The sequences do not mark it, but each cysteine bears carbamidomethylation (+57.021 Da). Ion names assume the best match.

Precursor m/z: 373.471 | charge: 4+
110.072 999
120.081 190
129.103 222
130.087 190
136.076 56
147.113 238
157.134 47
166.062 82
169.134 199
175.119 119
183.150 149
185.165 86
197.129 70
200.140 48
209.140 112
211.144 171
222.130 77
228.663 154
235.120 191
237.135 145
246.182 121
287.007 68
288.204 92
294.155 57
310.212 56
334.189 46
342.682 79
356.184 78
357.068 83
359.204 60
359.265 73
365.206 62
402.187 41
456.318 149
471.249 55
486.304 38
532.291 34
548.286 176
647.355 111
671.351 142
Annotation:
110.072 → imm(H)
147.113 → y1
129.103 → y1-H2O
235.120 → b2
130.087 → y1-NH3
211.144 → int(PL)
228.663 → y4²⁺
456.318 → y4
183.150 → int(PL-CO)
237.135 → int(HV)
246.182 → y2
209.140 → int(HV-CO)
342.682 → b6²⁺
359.265 → y3
310.212 → int(PLV)
471.249 → b4
334.189 → b3
Assignment: PHVHVNLTHPLVK 99%
Modified residues: none; Molecular formula: C69H111N21O16; Calculated mass: 1489.8518 Da; Bonds covered: 8 of 12; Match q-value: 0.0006; Precursor neutral mass: 1489.855 Da

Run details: Enzyme used for proteolysis: trypsin. Fragmentation: HCD.